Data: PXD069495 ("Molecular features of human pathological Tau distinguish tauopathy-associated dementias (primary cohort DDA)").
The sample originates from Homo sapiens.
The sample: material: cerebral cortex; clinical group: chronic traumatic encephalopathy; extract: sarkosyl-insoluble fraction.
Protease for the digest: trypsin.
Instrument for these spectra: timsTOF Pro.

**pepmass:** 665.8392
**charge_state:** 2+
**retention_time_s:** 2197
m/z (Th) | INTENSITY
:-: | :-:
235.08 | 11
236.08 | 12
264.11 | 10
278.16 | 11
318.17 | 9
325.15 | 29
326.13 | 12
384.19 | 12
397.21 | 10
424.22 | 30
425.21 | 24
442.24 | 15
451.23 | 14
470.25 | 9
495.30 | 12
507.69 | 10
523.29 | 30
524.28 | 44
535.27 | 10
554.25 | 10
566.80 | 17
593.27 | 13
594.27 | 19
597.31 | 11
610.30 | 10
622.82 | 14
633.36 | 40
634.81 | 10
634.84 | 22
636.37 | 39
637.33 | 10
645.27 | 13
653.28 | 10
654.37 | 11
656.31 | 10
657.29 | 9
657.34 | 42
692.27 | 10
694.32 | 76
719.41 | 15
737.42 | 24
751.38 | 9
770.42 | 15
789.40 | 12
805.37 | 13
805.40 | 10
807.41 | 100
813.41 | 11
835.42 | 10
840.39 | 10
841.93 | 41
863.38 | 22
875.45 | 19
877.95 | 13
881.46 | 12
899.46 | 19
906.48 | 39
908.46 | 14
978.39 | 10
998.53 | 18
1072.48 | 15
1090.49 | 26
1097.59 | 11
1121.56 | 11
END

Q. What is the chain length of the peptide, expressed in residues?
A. It has 12 residues.

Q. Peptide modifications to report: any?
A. Yes, cyclisation to pyroglutamate on the N-terminus and propionamide on C8.

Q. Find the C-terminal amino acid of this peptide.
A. Lysine, symbol K.

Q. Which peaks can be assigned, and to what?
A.
  318.17 y3 +GNK
  593.27 y5 +C(pam)T
  694.32 y6 +T
  807.41 y7 +I
  906.48 y8 +V
  326.13 b3 +(pyro)-QVD
  425.21 b4 +V
  789.40 y7-H2O
  397.21 a4
  657.34 parent-NH3(2+)

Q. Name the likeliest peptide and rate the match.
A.
1. (pyro)-QVDVVITC(pam)TGNK | secure, 99%

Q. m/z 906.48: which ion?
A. Assignment for m/z 906.48: y8, i.e. the last 8 residues (VITCTGNK), charge 1+.

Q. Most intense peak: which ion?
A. m/z 807.41 is due to y7, that is, the last 7 residues (ITCTGNK), charge 1+.

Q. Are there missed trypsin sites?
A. None were missed.